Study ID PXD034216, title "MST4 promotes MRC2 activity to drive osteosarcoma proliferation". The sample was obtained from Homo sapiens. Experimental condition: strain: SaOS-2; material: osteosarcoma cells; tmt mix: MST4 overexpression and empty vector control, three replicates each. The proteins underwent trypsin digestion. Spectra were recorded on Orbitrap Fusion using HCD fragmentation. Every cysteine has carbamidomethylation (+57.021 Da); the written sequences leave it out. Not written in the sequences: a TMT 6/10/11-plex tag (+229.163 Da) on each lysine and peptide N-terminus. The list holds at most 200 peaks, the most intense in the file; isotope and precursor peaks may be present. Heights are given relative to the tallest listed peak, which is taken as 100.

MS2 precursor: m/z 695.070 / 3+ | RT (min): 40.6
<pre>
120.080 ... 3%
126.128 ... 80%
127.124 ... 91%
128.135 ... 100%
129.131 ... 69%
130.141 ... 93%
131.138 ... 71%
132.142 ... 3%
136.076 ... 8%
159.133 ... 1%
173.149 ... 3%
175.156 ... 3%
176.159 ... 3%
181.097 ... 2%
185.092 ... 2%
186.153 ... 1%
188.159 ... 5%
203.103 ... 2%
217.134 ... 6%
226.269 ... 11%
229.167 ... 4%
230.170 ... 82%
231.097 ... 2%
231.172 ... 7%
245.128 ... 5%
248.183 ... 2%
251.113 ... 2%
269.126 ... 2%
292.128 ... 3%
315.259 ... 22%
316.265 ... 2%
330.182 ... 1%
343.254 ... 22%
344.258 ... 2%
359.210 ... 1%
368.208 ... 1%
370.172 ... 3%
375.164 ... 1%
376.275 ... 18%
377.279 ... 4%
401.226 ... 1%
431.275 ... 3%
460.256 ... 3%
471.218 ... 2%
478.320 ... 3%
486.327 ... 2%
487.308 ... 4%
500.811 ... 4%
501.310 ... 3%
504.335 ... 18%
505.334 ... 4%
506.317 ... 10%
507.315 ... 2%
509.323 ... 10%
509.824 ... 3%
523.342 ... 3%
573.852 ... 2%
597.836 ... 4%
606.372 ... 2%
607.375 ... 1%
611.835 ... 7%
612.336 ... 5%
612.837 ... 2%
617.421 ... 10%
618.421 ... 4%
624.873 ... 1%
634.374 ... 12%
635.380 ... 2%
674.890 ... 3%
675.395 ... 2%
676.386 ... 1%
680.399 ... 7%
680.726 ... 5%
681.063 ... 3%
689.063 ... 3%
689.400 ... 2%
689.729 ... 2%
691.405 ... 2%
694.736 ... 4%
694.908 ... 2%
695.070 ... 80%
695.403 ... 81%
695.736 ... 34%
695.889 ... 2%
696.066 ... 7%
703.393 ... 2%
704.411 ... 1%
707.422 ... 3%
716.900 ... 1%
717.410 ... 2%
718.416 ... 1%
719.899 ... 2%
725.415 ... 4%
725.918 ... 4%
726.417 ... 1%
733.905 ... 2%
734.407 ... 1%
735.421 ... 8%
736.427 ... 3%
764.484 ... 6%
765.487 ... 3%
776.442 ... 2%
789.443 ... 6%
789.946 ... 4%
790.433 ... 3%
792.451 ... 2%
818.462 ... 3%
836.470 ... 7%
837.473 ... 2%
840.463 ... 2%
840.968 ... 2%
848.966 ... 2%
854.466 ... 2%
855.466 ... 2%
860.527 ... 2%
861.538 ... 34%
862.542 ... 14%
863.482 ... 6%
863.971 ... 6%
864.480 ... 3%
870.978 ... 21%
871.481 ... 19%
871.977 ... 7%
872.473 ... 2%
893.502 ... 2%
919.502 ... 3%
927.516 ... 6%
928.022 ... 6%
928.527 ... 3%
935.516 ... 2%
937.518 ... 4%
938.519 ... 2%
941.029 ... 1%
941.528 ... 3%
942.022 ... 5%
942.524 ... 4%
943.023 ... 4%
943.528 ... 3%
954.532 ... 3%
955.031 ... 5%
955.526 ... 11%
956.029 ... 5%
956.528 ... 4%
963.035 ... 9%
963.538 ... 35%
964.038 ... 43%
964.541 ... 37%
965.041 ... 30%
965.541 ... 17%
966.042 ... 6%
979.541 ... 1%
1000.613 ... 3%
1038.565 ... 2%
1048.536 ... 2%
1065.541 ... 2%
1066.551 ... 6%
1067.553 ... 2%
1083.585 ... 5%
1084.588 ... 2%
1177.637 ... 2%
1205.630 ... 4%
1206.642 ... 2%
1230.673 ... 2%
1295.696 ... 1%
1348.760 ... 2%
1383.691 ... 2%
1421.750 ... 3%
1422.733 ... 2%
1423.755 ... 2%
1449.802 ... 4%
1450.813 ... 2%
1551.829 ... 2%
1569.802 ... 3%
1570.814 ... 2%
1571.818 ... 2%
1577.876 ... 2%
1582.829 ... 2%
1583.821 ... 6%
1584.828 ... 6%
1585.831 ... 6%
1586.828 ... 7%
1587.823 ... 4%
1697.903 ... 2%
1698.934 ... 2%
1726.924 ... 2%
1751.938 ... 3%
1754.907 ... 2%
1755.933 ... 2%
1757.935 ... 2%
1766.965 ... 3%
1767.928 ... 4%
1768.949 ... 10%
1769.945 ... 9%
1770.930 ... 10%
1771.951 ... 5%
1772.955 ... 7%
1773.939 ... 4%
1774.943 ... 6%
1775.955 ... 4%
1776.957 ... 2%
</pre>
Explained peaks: 376.28: y1 +K, 504.34: y2 +Q, 617.42: y3 +I, 764.48: y4 +F, 861.54: y5 +P, 431.28: y5 2+, 509.32: y6 2+ +R, 573.85: y7 2+ +E, 1348.76: y9 +TT, 674.89: y9 2+, 725.42: y10 2+ +T, 1577.88: y11 +Q, 789.44: y11 2+, 870.98: y12 2+ +Y, 343.25: b1 +I, 506.32: b2 +Y, 634.37: b3 +Q, 735.42: b4 +T, 836.47: b5 +T, 937.52: b6 +T, 1066.55: b7 +E, 611.84: b8 2+ +R, 790.43: b11 2+ +PFI, 854.47: b12 2+ +Q, 487.31: y2-NH3, 1000.61: y6-NH3, 500.81: y6-NH3 2+, 716.90: y10-NH3 2+, 717.41: b4-H2O, 818.46: b5-H2O, 919.50: b6-H2O, 1048.54: b7-H2O, 1205.63: b8-NH3, 315.26: a1, 478.32: a2, 606.37: a3, 1038.57: a7, 689.06: precursor-H2O 3+, 695.07: precursor 3+, 185.09: internal TT-H2O, 203.10: internal TT, 217.13: internal PF-CO, 231.10: internal TE, 245.13: internal PF, 292.13: internal YQ, 401.23: internal RPF, 120.08: Imm-F, 136.08: Imm-Y, 230.17: whole tag, 126.13: tag reporter, 127.12: tag reporter, 128.14: tag reporter, 129.13: tag reporter, 130.14: tag reporter, 131.14: tag reporter, 132.14: tag reporter M+1, 231.17: whole tag M+1, 316.27: a1 M+1, 344.26: b1 M+1, 377.28: y1 M+1, 501.31: y6-NH3 2+ M+1, 505.33: y2 M+1, 509.82: y6 2+ M+1, 607.38: a3 M+1, 612.34: b8 2+ M+1, 612.84: b8 2+ M+2, 618.42: y3 M+1, 635.38: b3 M+1, 675.40: y9 2+ M+1, 689.40: precursor-H2O 3+ M+1, 689.73: precursor-H2O 3+ M+2, 695.40: precursor 3+ M+1, 695.74: precursor 3+ M+2, 696.07: precursor 3+ M+3, 718.42: b4-H2O M+1, 725.92: y10 2+ M+1, 726.42: y10 2+ M+2, 736.43: b4 M+1, 765.49: y4 M+1, 789.95: y11 2+ M+1, 837.47: b5 M+1, 862.54: y5 M+1, 871.48: y12 2+ M+1, 871.98: y12 2+ M+2, 872.47: y12 2+ M+3, 938.52: b6 M+1, 1067.55: b7 M+1, 1206.64: b8-NH3 M+1
Top candidate: IYQTTTERPFIQK, 99%
Modifications: only the fixed ones
Monoisotopic mass: 2082.1879 Da
Protein: Autophagy protein 5 (ATG5, Q9H1Y0)
Species: Homo sapiens
Neutral mass: 2082.188 Da
Stretches of unproven order: none